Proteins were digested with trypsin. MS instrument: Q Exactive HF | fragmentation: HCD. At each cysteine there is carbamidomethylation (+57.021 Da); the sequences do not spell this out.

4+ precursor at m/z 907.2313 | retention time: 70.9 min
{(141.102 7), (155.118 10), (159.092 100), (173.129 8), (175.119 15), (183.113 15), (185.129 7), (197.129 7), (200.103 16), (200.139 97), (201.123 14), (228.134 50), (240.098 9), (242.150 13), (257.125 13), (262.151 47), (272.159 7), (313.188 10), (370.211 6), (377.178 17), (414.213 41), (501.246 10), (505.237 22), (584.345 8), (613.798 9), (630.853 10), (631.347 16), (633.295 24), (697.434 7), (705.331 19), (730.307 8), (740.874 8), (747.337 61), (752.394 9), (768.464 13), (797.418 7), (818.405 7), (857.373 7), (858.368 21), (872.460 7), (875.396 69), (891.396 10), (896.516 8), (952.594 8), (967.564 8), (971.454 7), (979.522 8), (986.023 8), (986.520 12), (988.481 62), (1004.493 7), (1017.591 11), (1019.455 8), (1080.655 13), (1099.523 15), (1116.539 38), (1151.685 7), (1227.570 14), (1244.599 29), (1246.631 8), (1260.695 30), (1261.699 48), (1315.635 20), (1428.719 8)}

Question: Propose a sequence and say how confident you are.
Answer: NLWSGFDAQVIAQALKIDVQLAQQLQNQQDSR 99%

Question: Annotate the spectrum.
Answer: imm(W) (159.092), y1+ (175.119), int. IA (185.129), int. AQ (200.103), a2+ (200.139), b2+ (228.134), int. QL (242.150), int. QQ (257.125), y2+ (262.151), int. IAQ (313.188), int. QQL (370.211), y3+ (377.178), b3+ (414.213), b4+ (501.246), y4+ (505.237), y10-H2O++ (613.798), y5+ (633.295), b6+ (705.331), y6-NH3+ (730.307), y6+ (747.337), y7-NH3+ (858.368), y7+ (875.396), b8+ (891.396), y8-NH3+ (971.454), b18++ (986.023), b18++ M+1 (986.520), y8+ (988.481), b9+ (1019.455), y9+ (1116.539), y10-NH3+ (1227.570), y10+ (1244.599), y11+ (1315.635), y12+ (1428.719)

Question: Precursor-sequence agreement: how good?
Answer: theoretical_mz=907.2235; error=+8.6 ppm.

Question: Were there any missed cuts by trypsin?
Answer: 1 altogether: after K16.